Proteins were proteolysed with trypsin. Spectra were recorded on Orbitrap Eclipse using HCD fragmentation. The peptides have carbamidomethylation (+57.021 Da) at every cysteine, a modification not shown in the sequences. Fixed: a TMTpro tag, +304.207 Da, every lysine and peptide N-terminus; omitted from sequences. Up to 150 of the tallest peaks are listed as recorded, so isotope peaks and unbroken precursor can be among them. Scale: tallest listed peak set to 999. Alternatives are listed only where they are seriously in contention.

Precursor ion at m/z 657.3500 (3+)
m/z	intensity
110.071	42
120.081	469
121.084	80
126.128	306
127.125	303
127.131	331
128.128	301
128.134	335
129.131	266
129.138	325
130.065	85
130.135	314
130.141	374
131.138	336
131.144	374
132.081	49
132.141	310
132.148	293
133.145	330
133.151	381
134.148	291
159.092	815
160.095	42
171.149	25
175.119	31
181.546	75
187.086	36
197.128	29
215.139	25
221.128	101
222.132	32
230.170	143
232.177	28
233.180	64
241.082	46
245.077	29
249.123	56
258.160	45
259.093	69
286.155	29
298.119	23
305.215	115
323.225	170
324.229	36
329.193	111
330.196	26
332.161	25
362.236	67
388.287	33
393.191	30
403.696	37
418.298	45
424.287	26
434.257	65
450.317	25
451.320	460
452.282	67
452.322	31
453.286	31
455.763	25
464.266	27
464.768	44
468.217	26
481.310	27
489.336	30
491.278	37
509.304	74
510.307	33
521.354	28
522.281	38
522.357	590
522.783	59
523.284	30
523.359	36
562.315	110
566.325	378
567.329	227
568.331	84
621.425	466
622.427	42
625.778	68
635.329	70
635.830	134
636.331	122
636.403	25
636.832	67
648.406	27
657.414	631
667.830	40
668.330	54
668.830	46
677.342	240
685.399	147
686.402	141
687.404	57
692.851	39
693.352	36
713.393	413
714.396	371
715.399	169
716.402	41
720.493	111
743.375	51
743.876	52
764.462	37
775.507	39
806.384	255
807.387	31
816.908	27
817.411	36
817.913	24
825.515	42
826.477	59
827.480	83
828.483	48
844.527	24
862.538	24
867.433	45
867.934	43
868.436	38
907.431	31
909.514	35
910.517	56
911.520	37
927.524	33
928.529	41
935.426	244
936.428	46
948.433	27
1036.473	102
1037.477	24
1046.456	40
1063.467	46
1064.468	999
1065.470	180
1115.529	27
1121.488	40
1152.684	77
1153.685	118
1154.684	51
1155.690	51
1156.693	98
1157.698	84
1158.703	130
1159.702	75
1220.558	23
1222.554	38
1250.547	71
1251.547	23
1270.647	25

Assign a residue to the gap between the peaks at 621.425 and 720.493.
Observed 99.068, residue mass 99.068, matched to valine (V).

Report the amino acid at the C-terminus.
Lysine (K)

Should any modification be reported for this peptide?
No modification to report.

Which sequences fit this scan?
EGADEEEWVVAK
Probability: 99%
Not ruled out: none

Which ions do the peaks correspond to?
451.320 = y1, 522.357 = y2, 621.425 = y3, 720.493 = y4, 434.257 = b1, 491.278 = b2, 562.315 = b3, 677.342 = b4, 806.384 = b5, 935.426 = b6, 1064.468 = b7, 1250.547 = b8, 509.304 = y6-18^2, 1046.456 = b7-18, 907.431 = a6, 1036.473 = a7, 1222.554 = a8, 241.082 = int EE-18, 245.077 = int DE, 258.160 = int WV-28, 259.093 = int EE, 286.155 = int WV, 159.092 = imm(W), 305.215 = tag ion, 126.128 = reporter, 127.125 = reporter, 127.131 = reporter, 128.128 = reporter, 128.134 = reporter, 129.131 = reporter, 129.138 = reporter, 130.135 = reporter, 130.141 = reporter, 131.138 = reporter, 131.144 = reporter, 132.141 = reporter, 132.148 = reporter, 133.145 = reporter, 133.151 = reporter, 134.148 = reporter, 160.095 = imm(W) 13C, 452.322 = y1 13C, 523.359 = y2 13C, 622.427 = y3 13C, 807.387 = b5 13C, 936.428 = b6 13C, 1037.477 = a7 13C, 1065.470 = b7 13C, 1251.547 = b8 13C

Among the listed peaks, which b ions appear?
b1, b2, b3, b4, b5, b6, b7 and b8.

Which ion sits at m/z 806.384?
m/z 806.384 corresponds to b5, i.e. the first 5 residues (EGADE), charge 1+.

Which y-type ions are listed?
y1, y2, y3 and y4.